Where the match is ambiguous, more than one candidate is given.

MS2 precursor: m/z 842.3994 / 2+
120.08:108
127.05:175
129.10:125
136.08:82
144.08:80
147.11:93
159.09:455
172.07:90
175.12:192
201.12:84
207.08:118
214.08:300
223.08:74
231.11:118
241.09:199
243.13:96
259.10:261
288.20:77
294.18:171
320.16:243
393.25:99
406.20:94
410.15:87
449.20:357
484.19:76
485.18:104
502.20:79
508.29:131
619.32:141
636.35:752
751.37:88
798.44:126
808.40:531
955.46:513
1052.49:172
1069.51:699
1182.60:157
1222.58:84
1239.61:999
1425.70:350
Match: [Carbamidomethyl]-NSWGLNFGDQGYIR, probability 80%
Measured neutral mass: 1682.784 Da
Fragment matches:
imm F: 120.08
imm Y: 136.08
a1: 144.08
imm W: 159.09
b1: 172.07
y1: 175.12
a2: 231.11
b2-H2O: 241.09
b2: 259.10
y2: 288.20
b4-H2O: 484.19
b4-NH3: 485.18
b4: 502.20
y4: 508.29
y5-NH3: 619.32
y5: 636.35
y6: 751.37
y7: 808.40
y8: 955.46
y9-NH3: 1052.49
y9: 1069.51
y10: 1182.60
y11-NH3: 1222.58
y11: 1239.61
y12: 1425.70

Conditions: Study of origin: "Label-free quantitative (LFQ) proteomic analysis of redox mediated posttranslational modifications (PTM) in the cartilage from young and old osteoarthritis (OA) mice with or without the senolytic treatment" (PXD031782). The sample originates from Mus musculus. The study asks whether intra-articular senolytic treatment (UBX0101, a p53/MDM2 interaction inhibitor) changes oxidative post-translational modifications (advanced glycation and lipoxidation end products) and protein abundance in knee joint cartilage of young and aged mice with surgically induced osteoarthritis. Young (10 week) and aged (19 month) male mice received anterior cruciate ligament transection and then vehicle or UBX0101 injections, and cartilage proteins were analysed by label-free proteomics. Recorded for this sample: strain: C57BL/6; material: knee joint cartilage; health: osteoarthritis (anterior cruciate ligament transection). Peptides were produced with trypsin as the protease. Acquisition instrument: Q Exactive HF.